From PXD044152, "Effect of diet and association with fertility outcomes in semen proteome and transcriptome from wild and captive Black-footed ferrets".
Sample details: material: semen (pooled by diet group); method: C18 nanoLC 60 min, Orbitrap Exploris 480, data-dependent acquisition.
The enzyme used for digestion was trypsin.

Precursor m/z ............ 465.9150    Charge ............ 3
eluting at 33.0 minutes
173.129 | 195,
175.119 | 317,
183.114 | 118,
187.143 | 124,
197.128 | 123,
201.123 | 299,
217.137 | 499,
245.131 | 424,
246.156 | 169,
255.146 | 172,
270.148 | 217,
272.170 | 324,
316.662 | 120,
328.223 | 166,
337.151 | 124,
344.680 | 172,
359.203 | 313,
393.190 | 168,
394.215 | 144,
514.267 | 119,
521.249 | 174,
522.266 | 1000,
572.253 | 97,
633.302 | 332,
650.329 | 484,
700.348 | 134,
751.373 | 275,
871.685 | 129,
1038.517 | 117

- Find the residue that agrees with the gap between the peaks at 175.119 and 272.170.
  The difference is 97.051, which corresponds to proline (P), residue mass 97.053.

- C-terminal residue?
  The residue is arginine (R).

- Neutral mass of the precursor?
  Computed: 1394.723 Da. Method: (m/z − 1.00728) × 3.

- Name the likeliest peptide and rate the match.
  LMISSITQYSPR, probability 99%

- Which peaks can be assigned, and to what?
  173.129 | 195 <IS-CO internal>,
175.119 | 317 <y1>,
183.114 | 118 <IS-H2O internal>,
187.143 | 124 <n/a>,
197.128 | 123 <n/a>,
201.123 | 299 <IS internal>,
217.137 | 499 <a2>,
245.131 | 424 <b2>,
246.156 | 169 <n/a>,
255.146 | 172 <y2-NH3>,
270.148 | 217 <n/a>,
272.170 | 324 <y2>,
316.662 | 120 <y5-H2O²⁺>,
328.223 | 166 <n/a>,
337.151 | 124 <n/a>,
344.680 | 172 <n/a>,
359.203 | 313 <y3>,
393.190 | 168 <n/a>,
394.215 | 144 <n/a>,
514.267 | 119 <b5-H2O>,
521.249 | 174 <n/a>,
522.266 | 1000 <y4>,
572.253 | 97 <n/a>,
633.302 | 332 <y5-NH3>,
650.329 | 484 <y5>,
700.348 | 134 <n/a>,
751.373 | 275 <y6>,
871.685 | 129 <n/a>,
1038.517 | 117 <y9>

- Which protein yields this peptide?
  L-lactate dehydrogenase (LOC101686916, A0A8U0NHL0, Mustela putorius), residues 162 to 173.

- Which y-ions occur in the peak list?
  y1, y2, y3, y4, y5, y6 and y9.

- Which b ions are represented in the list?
  b2.